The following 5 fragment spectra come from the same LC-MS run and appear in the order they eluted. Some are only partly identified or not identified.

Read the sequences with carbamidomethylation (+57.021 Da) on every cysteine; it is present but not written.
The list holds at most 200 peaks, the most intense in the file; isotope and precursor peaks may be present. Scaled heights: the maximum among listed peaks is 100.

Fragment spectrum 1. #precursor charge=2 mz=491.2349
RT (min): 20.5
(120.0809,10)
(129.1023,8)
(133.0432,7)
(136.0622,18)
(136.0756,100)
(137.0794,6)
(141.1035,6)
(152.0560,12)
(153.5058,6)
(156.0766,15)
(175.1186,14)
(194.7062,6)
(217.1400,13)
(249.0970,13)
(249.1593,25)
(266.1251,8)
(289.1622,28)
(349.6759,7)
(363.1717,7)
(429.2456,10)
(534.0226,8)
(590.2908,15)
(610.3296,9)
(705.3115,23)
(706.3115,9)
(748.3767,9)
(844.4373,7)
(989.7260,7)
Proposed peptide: YIDVSDNR 80%
Ions assigned: 175.1186 -> y(1), 289.1622 -> y(2), 590.2908 -> y(5), 705.3115 -> y(6), 249.1593 -> a(2), 136.0756 -> immonium Y, 137.0794 -> immonium Y 13C, 706.3115 -> y(6) 13C

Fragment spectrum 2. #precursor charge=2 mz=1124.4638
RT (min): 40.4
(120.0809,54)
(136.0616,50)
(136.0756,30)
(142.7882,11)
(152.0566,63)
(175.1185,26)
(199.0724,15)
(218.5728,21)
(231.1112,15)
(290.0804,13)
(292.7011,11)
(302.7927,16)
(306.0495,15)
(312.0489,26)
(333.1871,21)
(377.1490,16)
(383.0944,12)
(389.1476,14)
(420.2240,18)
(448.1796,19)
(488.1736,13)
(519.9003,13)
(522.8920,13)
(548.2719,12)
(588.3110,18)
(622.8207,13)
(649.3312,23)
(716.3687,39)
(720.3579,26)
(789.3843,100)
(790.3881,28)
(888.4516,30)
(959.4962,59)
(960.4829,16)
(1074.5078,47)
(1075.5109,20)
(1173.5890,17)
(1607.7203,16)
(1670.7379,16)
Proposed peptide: none found

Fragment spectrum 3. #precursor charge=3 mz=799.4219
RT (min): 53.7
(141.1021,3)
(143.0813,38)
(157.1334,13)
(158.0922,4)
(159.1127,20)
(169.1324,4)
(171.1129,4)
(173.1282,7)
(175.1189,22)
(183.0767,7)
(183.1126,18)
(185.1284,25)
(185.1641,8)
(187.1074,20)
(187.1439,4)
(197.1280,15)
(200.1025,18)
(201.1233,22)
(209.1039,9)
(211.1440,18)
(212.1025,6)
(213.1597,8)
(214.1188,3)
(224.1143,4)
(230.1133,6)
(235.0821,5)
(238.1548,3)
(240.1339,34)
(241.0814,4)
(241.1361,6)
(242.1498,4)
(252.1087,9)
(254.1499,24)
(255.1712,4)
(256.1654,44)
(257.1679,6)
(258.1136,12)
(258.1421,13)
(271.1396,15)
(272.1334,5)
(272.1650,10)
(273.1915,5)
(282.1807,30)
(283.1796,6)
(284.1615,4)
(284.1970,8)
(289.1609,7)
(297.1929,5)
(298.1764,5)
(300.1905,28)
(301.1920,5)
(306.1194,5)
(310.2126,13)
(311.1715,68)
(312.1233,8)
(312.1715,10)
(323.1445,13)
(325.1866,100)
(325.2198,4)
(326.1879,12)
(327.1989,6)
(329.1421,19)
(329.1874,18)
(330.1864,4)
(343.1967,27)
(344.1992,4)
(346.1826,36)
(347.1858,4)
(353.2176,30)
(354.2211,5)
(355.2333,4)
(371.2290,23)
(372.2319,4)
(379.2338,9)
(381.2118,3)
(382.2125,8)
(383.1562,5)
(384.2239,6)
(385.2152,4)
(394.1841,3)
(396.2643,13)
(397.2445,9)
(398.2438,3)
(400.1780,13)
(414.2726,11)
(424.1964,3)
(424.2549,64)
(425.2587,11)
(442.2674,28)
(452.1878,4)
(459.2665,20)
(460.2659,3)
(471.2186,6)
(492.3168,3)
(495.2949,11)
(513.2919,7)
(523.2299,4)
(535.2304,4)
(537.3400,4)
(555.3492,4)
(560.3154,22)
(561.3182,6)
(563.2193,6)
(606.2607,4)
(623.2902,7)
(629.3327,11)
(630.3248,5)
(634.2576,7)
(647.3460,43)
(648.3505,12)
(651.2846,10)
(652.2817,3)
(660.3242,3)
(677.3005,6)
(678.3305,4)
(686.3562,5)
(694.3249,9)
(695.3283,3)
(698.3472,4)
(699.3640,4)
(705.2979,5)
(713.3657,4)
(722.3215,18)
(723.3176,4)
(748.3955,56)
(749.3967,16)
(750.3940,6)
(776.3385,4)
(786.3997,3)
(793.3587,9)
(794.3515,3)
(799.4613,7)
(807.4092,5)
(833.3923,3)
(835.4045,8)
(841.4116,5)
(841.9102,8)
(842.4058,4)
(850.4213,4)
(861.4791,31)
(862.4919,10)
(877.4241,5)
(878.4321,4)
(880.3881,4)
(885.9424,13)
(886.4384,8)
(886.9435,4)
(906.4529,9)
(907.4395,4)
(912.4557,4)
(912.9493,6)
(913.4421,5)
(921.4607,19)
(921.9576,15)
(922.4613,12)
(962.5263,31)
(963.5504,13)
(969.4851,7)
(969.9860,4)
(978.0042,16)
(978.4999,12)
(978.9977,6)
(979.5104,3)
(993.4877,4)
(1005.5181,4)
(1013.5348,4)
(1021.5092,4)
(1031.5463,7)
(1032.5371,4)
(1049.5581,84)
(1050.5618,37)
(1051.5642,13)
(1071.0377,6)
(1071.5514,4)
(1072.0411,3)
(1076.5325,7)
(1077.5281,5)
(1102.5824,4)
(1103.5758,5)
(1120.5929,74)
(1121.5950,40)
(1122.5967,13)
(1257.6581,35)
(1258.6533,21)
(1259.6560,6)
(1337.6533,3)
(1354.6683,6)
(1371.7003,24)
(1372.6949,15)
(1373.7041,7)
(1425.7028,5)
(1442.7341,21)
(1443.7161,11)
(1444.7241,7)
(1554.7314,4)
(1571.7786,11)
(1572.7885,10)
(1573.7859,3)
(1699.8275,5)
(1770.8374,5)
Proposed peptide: no reliable match

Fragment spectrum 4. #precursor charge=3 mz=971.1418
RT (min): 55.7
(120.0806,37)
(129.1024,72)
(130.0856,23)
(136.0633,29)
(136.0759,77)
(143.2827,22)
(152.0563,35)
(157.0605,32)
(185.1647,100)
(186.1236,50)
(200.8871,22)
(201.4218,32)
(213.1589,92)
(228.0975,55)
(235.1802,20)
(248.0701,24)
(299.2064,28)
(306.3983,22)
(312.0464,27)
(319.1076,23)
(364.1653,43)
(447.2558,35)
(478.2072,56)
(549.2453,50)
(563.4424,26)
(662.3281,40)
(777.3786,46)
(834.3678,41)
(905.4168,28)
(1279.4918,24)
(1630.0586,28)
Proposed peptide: IVIGKPVTQGDAYNTGFMNAGDLANCGK 90%
Calculated monoisotopic mass: 2910.4004 Da
Bonds covered: 7 of 27
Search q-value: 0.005
Species: Planoprotostelium fungivorum
Stretches of unproven order: I1-V2, I3-N19, G21-D22, C26-K28
Ions assigned: 364.1653 -> y(3), 478.2072 -> y(4), 549.2453 -> y(5), 662.3281 -> y(6), 834.3678 -> y(8), 905.4168 -> y(9), 213.1589 -> b(2), 129.1024 -> y(1)-H2O, 130.0856 -> y(1)-NH3, 186.1236 -> y(2)-H2O, 185.1647 -> a(2), 299.2064 -> int IGK, 120.0806 -> immonium F, 136.0759 -> immonium Y

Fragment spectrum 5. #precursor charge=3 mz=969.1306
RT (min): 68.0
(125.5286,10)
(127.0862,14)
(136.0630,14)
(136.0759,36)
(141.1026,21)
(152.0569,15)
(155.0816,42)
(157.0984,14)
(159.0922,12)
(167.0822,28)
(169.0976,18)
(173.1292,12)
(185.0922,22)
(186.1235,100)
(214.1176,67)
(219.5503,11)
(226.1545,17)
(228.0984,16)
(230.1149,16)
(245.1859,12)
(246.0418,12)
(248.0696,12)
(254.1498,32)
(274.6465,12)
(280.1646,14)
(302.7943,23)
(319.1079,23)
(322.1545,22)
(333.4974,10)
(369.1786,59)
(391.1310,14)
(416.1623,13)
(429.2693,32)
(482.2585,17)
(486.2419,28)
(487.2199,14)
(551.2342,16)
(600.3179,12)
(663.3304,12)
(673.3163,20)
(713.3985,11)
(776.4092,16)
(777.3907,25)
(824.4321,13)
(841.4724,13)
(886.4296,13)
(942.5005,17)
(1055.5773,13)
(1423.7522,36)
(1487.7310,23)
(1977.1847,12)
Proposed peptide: no confident match

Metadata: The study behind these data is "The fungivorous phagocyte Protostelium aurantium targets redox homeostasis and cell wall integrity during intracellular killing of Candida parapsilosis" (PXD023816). The study covers Lodderomyces parapsilosis and Planoprotostelium fungivorum. The study examines how the fungivorous amoeba Protostelium aurantium kills the pathogenic yeast Candida parapsilosis. Intracellular vesicles (cytoplasmic granules) of amoebae fed on C. parapsilosis were isolated, acid-extracted and analysed by proteomics to identify fungolytic vesicular proteins. Amoebae sonicated; granule-enriched pellet extracted with 2% acetic acid, concentrated (10 kDa filter), reduced, alkylated, precipitated, trypsin/LysC digested; nano-LC (Acclaim PepMap C18, 50 cm) on Q Exactive HF, positive mode, data-dependent Top15 HCD. The sample: material: amoeba trophozoite cytoplasmic granules; medium: 2 mM phosphate buffer with Candida parapsilosis as food; extract: 2% acetic acid extract of membrane pellet, 10 kDa concentrated. Peptides were generated by digestion with trypsin. Mass spectrometer used: Q Exactive HF.